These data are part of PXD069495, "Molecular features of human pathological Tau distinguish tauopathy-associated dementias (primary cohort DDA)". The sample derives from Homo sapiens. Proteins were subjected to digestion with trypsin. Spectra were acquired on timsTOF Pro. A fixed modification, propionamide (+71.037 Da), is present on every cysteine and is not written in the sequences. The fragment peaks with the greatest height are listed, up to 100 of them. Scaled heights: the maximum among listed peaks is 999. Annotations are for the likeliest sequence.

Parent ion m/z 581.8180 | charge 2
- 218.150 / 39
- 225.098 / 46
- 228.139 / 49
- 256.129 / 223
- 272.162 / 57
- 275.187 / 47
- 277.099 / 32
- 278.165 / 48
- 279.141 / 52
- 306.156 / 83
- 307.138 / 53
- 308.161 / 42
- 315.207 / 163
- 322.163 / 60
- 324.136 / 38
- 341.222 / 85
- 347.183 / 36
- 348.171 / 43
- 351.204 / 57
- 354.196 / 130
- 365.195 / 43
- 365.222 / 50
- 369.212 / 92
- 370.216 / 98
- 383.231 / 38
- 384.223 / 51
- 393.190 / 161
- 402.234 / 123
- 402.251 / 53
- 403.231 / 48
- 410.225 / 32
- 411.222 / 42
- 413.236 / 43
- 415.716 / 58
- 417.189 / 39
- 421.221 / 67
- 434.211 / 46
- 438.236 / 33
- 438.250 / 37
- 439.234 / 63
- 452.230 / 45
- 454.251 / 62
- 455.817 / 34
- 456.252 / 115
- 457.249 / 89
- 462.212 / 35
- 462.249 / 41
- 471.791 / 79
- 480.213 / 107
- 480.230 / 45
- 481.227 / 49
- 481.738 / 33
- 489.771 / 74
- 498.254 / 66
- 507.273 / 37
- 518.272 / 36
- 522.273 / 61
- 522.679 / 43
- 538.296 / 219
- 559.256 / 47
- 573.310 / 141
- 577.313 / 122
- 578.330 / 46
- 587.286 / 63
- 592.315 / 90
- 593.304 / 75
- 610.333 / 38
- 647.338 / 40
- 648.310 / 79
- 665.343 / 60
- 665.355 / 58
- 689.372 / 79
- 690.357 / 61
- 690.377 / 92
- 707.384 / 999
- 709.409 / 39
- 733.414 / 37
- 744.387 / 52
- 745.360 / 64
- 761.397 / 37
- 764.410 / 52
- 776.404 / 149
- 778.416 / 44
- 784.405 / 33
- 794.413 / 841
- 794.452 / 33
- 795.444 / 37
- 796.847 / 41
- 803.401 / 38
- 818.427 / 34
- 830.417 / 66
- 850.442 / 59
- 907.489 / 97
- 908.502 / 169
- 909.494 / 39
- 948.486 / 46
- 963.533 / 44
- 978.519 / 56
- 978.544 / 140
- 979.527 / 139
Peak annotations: [(218.150, "y2"), (225.098, "int. HS"), (228.139, "a3"), (256.129, "b3"), (272.162, "int. ALS"), (306.156, "int. PAH"), (315.207, "y3"), (351.204, "b4-H2O"), (354.196, "y7++"), (369.212, "b4"), (384.223, "y4-H2O"), (393.190, "int. SPAH"), (402.234, "y4"), (415.716, "b9-H2O++"), (438.236, "b5-H2O"), (454.251, "y9++"), (456.252, "b5"), (489.771, "y10++"), (522.273, "y5-NH3"), (538.296, "y11++"), (573.310, "precursor-NH3++"), (592.315, "y6-H2O"), (593.304, "y6-NH3"), (610.333, "y6"), (689.372, "y7-H2O"), (690.357, "y7-NH3"), (707.384, "y7"), (761.397, "b8"), (776.404, "y8-H2O"), (794.413, "y8"), (830.417, "b9-H2O"), (907.489, "y9"), (978.544, "y10")]
Best candidate: SPALSPAHSPAK
Estimated probability: 99%
Alternative assignments: none found
Chemical formula: C51H83N15O16
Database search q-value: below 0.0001
Protein's organism: Homo sapiens
Peptide ends: one end was not made by the enzyme